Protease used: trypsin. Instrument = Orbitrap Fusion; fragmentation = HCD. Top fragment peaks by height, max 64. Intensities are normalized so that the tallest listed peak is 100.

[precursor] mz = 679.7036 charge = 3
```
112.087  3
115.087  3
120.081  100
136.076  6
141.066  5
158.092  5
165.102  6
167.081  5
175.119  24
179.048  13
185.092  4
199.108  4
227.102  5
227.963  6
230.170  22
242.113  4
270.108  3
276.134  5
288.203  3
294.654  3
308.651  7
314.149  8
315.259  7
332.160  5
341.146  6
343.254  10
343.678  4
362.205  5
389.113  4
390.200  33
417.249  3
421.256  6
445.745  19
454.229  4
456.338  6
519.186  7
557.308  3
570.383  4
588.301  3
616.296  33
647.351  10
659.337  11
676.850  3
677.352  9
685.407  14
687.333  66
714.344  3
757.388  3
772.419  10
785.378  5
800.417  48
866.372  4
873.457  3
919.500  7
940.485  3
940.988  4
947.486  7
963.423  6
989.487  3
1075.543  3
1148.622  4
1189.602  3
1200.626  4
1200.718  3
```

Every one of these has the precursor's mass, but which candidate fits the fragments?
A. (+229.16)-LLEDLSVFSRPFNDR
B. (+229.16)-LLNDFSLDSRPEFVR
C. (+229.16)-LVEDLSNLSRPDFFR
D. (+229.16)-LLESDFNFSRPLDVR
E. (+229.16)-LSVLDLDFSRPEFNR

The answer is B. Matched fragment ions of the b and y series: 4 for A, 10 for B, 2 for C, 3 for D and 2 for E.

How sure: secure
Fragment assignments: y1 +R 175.119, y3 +FV 421.256, y5 +PE 647.351, y7(2+) +SR 445.745, y11(2+) 676.850, b1 +(+229.16)-L 343.254, b2 +L 456.338, b3 +N 570.383, b4 +D 685.407, b6 +FS 919.500, y1-NH3 158.092, y7-NH3 873.457, b12-NH3(2+) 800.417, a1 315.259, int. PE-CO 199.108, int. PE 227.102, R-NH3 immonium 112.087, F immonium 120.081, tag ion 230.170